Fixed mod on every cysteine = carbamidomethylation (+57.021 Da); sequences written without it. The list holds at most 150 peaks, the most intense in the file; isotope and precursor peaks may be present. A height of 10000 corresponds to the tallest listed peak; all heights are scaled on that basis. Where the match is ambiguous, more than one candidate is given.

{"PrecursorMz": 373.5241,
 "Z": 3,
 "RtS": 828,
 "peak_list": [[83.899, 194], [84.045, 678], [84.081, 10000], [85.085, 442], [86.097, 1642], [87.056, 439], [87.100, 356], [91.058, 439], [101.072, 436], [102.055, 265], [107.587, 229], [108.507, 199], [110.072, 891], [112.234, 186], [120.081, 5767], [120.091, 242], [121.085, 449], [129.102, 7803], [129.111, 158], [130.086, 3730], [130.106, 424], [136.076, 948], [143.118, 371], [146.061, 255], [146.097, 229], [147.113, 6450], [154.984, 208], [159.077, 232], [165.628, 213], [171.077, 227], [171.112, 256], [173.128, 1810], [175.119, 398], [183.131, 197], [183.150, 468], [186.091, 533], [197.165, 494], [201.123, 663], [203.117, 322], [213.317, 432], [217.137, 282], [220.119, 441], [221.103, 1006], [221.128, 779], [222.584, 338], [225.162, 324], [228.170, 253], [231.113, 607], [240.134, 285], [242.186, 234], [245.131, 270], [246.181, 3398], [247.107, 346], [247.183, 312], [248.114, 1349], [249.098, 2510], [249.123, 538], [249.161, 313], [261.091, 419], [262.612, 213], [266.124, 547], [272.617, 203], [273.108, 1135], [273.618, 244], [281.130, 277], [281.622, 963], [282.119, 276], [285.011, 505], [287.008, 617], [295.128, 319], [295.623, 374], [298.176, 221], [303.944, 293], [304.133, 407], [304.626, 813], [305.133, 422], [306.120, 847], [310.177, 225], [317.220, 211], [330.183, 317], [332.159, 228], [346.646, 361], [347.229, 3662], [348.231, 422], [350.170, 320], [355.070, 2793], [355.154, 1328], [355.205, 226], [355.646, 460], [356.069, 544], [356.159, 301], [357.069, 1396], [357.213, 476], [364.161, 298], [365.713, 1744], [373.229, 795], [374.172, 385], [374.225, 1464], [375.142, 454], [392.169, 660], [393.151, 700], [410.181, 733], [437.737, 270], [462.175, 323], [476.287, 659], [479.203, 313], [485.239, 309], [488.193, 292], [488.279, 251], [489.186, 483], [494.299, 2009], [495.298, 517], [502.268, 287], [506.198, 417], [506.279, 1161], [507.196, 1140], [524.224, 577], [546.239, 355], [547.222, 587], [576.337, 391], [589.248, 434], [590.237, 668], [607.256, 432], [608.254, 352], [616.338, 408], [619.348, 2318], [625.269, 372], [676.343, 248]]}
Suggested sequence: QHGSNTFTVK
Confidence: very strong
Modified residues: none | Formula: C48H75N15O16 | Precursor mass error: -1.0 ppm | Bonds covered: 7 of 9 | Protein match: Myc box-dependent-interacting protein 1 (Bin1, O08539) | Species: Mus musculus
Matched peaks: y(1) at 147.113 | y(2) at 246.181 | y(3) at 347.229 | y(4) at 494.299 | y(5)++ at 298.176 | b(2) at 266.124 | b(4) at 410.181 | b(5) at 524.224 | b(5)++ at 262.612 | b(6) at 625.269 | y(1)-H2O at 129.102 | y(1)-NH3 at 130.086 | y(2)-H2O at 228.170 | y(4)-H2O at 476.287 | b(2)-H2O at 248.114 | b(2)-NH3 at 249.098 | b(3)-H2O at 305.133 | b(3)-NH3 at 306.120 | b(4)-H2O at 392.169 | b(4)-NH3 at 393.151 | b(5)-NH3 at 507.196 | b(6)-H2O at 607.256 | b(6)-H2O++ at 304.133 | b(6)-NH3++ at 304.626 | a(1) at 101.072 | int. HGS at 282.119 | int. TFT-H2O at 332.159 | int. TFT at 350.170 | immonium Q-NH3 at 84.045 | immonium K-NH3 at 84.081 | immonium N at 87.056 | immonium H at 110.072 | immonium F at 120.081 | immonium K-NH3 isotope at 85.085 | immonium F isotope at 121.085 | y(1)-H2O isotope at 130.106 | y(2) isotope at 247.183 | y(3) isotope at 348.231 | y(4) isotope at 495.298

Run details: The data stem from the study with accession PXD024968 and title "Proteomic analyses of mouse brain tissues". Source organism: Mus musculus. Protein digestion was performed with trypsin. Precursors were fragmented using HCD; instrument: Q Exactive HF.